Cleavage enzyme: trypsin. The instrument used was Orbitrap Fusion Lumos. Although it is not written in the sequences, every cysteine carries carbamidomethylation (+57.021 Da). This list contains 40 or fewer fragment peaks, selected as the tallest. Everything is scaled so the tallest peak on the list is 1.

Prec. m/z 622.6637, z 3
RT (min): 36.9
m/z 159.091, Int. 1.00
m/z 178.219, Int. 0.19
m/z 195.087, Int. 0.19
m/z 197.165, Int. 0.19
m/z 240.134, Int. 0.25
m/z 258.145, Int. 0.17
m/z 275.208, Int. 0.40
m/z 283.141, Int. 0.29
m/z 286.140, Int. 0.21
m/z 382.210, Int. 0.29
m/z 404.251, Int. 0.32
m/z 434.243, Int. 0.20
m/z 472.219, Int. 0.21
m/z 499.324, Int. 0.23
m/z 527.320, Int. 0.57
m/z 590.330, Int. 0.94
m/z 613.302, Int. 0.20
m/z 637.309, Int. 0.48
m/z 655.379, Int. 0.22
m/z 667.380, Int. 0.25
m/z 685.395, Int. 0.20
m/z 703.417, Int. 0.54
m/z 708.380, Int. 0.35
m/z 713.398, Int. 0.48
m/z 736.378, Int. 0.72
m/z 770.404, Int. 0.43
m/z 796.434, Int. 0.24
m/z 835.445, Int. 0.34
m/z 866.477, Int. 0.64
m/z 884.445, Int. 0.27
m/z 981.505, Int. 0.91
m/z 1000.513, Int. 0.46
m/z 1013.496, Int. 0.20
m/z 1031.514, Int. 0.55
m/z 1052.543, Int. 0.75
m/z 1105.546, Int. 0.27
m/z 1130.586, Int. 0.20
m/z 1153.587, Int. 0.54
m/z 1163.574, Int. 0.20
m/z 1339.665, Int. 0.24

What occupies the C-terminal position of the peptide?
Lysine, K.

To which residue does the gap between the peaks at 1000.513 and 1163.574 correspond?
Observed 163.061, residue mass 163.063, matched to tyrosine (Y).

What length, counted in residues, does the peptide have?
The peptide is 15 residues long.

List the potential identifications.
KIDGLWTADYLWEKK - firm, 99%

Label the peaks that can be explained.
  159.091 immonium W
  590.330 y4
  981.505 y7
  1052.543 y8
  866.477 y6
  527.320 b5
  1153.587 y9
  703.417 y5
  713.398 b6
  1000.513 b9
  275.208 y2
  404.251 y3
  240.134 EK-H2O internal
  1339.665 y10
  796.434 b7-H2O
  499.324 a5
  286.140 IDG internal
  472.219 DGLW internal
  434.243 b8-H2O 2+
  1163.574 b10
  258.145 EK internal